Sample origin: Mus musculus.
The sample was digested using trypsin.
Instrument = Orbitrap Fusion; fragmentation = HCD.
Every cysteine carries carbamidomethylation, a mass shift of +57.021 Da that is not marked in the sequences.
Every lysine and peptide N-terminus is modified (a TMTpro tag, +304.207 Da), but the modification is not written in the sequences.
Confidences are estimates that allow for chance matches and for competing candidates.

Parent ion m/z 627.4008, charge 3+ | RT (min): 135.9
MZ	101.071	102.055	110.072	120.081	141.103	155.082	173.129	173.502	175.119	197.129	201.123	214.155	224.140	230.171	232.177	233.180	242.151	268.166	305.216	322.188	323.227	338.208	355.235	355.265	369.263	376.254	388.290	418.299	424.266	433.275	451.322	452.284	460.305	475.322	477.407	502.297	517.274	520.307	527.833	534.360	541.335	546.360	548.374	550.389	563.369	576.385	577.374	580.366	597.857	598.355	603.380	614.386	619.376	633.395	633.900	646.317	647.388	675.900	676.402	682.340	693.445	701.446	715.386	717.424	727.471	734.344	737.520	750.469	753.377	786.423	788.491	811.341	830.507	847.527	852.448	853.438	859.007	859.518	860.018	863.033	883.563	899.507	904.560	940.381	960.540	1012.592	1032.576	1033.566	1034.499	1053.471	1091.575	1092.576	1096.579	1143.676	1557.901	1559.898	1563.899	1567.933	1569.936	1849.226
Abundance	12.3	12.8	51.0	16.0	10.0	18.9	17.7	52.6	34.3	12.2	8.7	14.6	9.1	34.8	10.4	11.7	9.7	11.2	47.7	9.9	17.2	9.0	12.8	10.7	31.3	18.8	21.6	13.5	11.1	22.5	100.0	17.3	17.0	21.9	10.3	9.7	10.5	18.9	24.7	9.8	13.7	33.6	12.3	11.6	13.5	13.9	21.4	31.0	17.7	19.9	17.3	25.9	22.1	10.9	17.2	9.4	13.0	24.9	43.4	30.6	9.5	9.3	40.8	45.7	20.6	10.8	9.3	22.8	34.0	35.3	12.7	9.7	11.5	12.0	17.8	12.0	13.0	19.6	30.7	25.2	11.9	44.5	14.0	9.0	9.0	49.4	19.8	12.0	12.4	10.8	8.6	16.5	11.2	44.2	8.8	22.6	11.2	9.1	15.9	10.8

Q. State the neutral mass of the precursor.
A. Taking the proton mass 1.00728 off the m/z and then multiplying by 3 gives 1879.181 Da.

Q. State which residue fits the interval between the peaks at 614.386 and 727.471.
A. Between the peaks lies a gap of 113.085, matching leucine or isoleucine (L/I), for which the residue mass is 113.084.

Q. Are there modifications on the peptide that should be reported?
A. None.

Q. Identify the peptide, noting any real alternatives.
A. KPYGVLYK
Posterior probability: 99%

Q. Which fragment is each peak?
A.
451.322: y1
614.386: y2
727.471: y3
883.563: y5
1143.676: y7
737.520: b1
369.263: b1^2
527.833: b4^2
305.216: intact tag

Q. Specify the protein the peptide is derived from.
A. Ribosome production factor 2 homolog (Rpf2, Q9JJ80), residues 57 to 64.

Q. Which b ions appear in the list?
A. b1 and b4.